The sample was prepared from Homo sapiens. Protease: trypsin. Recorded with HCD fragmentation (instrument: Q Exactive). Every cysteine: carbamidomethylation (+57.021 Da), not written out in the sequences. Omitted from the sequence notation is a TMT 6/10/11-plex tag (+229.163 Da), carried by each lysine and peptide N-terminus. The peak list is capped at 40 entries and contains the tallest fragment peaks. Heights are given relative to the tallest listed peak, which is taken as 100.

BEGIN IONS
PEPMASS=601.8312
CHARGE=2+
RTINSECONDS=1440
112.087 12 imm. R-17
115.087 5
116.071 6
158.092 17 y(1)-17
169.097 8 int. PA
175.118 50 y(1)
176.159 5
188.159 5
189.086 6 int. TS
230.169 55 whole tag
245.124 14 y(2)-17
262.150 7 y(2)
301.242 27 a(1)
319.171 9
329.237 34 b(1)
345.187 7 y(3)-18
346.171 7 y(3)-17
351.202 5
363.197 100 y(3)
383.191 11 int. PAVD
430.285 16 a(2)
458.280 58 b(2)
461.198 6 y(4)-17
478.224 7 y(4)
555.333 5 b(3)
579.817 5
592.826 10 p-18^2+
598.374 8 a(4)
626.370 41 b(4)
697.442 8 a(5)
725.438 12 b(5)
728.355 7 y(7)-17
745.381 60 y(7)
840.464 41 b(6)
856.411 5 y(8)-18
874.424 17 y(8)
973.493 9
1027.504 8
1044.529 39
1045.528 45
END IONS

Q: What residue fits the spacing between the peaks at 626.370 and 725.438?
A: Gap of 99.068 observed, consistent with residue mass 99.068 for valine (V).

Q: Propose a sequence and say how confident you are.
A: VEPAVDTSR
Confidence: 0.99
Close rivals: nothing close

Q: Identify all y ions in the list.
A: y1, y2, y3, y4, y7 and y8.

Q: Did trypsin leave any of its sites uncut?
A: No site was missed.